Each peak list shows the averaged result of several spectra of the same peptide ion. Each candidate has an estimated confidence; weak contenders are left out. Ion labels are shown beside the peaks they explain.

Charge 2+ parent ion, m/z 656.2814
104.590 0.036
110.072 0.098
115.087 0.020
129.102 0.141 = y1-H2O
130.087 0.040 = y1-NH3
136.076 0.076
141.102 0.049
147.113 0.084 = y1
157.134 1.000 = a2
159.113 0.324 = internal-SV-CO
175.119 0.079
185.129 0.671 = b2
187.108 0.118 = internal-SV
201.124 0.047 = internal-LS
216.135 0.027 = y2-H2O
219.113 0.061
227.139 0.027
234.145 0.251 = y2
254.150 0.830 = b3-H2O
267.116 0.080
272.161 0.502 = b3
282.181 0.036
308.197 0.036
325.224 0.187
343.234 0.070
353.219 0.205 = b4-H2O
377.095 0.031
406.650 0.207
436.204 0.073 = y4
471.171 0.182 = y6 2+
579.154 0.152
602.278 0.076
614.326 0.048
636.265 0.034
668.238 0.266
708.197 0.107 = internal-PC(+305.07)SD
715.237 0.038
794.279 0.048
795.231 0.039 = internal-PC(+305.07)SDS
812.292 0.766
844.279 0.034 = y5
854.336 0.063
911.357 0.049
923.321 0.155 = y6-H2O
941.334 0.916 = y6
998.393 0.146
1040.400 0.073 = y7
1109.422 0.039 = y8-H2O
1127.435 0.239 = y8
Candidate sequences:
1) ALSVPC(+305.07)SDSK (0.99)
Modified residues: glutathionylation on C6 | Molecular formula: C51H86N14O22S2 | Calculated monoisotopic mass: 1310.5483 Da | Backbone bonds with an ion: 7 of 9 | Organism: Escherichia coli | Residues whose order the peaks leave open: A1-L2, S7-D8

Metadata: Sampled organism(s): Escherichia coli. Note that fragmentation was by HCD.